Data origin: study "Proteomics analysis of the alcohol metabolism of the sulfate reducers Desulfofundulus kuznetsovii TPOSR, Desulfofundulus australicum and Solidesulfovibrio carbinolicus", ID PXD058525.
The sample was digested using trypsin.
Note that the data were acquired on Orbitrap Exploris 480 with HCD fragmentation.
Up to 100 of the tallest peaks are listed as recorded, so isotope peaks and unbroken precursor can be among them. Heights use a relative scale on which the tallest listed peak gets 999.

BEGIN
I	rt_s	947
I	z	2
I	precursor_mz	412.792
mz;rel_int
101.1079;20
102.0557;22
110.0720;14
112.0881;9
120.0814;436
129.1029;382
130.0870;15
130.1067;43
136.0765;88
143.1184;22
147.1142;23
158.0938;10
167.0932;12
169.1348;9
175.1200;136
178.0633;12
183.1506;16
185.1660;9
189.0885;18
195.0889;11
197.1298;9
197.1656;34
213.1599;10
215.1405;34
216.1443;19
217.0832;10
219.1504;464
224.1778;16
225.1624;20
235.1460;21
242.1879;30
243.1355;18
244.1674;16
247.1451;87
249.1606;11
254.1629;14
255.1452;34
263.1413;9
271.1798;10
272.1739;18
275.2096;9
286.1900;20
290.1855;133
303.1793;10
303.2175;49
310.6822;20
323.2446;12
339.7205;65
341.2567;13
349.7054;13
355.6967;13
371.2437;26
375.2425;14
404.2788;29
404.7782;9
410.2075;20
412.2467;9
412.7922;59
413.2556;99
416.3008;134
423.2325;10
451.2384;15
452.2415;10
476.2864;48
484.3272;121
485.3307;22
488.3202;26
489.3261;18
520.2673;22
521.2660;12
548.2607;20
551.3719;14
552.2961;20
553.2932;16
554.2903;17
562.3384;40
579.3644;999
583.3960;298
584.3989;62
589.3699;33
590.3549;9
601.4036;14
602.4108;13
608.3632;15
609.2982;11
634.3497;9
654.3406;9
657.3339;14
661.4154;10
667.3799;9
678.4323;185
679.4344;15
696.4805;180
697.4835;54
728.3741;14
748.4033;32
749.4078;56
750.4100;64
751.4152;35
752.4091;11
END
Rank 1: KLVLVPR (favoured, 70%) or KLVIVPR (outside chance, 25%)
Measured neutral mass: 823.569 Da
Peak annotations (first sequence): 175.1200: y1 +R, 272.1739: y2 +P, 371.2437: y3 +V, 484.3272: y4 +L, 583.3960: y5 +V, 696.4805: y6 +L, 242.1879: b2 +KL, 341.2567: b3 +V, 158.0938: y1-NH3, 254.1629: y2-H2O, 255.1452: y2-NH3, 224.1778: b2-H2O, 225.1624: b2-NH3, 323.2446: b3-H2O, 101.1079: a1, 404.2788: precursor-NH3 2+, 412.7922: precursor 2+, 112.0881: immonium R-NH3, 404.7782: precursor-NH3 2+ isotope, 485.3307: y4 isotope, 584.3989: y5 isotope, 697.4835: y6 isotope